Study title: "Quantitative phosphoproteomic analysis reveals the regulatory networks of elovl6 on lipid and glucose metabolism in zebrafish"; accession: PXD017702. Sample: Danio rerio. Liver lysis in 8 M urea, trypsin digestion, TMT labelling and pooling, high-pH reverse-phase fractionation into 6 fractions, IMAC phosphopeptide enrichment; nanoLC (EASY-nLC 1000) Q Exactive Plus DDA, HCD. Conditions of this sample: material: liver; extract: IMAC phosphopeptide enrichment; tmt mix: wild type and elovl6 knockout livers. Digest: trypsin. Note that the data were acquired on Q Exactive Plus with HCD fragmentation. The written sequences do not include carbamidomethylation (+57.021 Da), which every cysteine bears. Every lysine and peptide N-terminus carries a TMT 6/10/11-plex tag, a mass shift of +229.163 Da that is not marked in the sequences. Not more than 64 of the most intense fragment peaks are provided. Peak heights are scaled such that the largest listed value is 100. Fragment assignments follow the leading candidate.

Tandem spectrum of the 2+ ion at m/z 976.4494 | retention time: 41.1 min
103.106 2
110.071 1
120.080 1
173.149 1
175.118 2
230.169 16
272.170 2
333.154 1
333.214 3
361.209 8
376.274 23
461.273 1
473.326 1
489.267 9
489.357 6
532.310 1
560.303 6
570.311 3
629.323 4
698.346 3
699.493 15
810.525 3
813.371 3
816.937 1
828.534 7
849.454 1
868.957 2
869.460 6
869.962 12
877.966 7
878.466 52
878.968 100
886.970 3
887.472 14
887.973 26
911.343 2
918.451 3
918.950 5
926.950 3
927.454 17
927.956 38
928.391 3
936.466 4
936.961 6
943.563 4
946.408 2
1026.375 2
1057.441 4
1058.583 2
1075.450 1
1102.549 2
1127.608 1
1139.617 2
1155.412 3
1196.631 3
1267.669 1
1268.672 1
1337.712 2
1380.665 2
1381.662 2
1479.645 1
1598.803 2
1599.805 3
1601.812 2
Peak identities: 376.274 is y1 +K, 489.357 is y2 +I, 699.493 is y4 +PL, 828.534 is y5 +E, 943.563 is y6 +D, 1058.583 is y7 +D, 361.209 is b1 +M, 489.267 is b2 +Q, 560.303 is b3 +A, 810.525 is y5-18, 1127.608 is y8-98, 629.323 is b4-98, 911.343 is b6-98, 1026.375 is b7-98, 1155.412 is b8-98, 333.214 is a1, 461.273 is a2, 532.310 is a3, 927.454 is precursor-98^2+, 230.169 is cleaved tag, 927.956 is precursor-98^2+ isotope
First choice: MQAS(ph)S(ph)DDEPLIK
Estimated probability: 99%
Mass error: +1.3 ppm
Organism: Danio rerio